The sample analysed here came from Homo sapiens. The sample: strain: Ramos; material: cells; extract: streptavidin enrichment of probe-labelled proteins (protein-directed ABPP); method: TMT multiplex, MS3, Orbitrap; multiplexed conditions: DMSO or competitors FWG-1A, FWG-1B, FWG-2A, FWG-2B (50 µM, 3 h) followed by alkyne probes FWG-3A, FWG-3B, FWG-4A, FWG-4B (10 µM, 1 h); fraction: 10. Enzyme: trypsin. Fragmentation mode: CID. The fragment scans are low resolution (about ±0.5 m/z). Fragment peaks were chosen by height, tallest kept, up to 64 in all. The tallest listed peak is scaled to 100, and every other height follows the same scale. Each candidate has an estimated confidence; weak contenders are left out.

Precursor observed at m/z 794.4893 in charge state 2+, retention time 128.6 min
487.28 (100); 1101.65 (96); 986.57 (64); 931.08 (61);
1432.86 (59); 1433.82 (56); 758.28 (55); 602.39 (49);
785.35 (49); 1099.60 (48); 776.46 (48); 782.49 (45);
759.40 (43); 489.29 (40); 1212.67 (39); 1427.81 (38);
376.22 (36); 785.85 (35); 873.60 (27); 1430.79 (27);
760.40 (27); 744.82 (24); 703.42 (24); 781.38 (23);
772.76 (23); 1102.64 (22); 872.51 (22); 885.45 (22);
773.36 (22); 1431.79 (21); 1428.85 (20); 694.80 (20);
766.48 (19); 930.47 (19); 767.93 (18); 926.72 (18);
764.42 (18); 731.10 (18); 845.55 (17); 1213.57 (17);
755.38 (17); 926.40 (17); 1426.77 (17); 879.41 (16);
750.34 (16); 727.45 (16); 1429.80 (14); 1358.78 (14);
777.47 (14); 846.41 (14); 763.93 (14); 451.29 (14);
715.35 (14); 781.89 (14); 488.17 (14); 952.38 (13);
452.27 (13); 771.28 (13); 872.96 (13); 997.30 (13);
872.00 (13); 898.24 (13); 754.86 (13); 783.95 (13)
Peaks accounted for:
* 376.22 = b1
* 487.28 = y4
* 488.17 = y4 isotope
* 489.29 = b2
* 602.39 = b3 or y5
* 703.42 = b4
* 715.35 = y6
* 785.35 = prec-H2O(2+)
* 845.55 = a6
* 873.60 = b6
* 885.45 = y8
* 986.57 = y9
* 1099.60 = y10
* 1101.65 = b8
* 1102.64 = b8 isotope
* 1212.67 = y11
* 1213.57 = y11 isotope
Interpretation: (tmtpro)-ALLTGLLDLQAR
Confidence in the match: 99%
Modified residues: a TMTpro tag on the N-terminus
Chemical formula: C65[13C]7H127N17[15N]2O20
Error: -2.5 ppm
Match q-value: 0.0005
Protein: 4-aminobutyrate aminotransferase, mitochondrial (ABAT, P80404)
Position in protein: 414-425
Species: Homo sapiens
Precursor neutral mass: 1586.964 Da